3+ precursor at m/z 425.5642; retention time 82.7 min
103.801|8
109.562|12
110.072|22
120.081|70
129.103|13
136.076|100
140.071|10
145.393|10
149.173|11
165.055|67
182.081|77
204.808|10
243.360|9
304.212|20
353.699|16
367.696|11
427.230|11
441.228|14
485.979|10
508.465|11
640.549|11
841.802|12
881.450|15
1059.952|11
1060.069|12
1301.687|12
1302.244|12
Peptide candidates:
#1 KPEHELFLVY (80%)
#2 anything else (20%)
Assigned peaks: 110.072: imm. H, 120.081: imm. F, 136.076: imm. Y, 182.081: y1, 367.696: b6^2+, 441.228: b7^2+, 881.450: b7

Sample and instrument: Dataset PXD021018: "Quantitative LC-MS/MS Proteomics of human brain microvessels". The material is from Homo sapiens. Label-free quantitative proteomics of microvessels isolated from human brain samples to measure drug-metabolizing enzymes, transporters and other proteins for use in physiologically based pharmacokinetic models. The samples are individual donor brains. Experimental condition: material: brain microvessels; extract: tryptic peptides (FASP). The digestion used trypsin. Tandem mass spectra were obtained on Q Exactive HF by means of HCD fragmentation.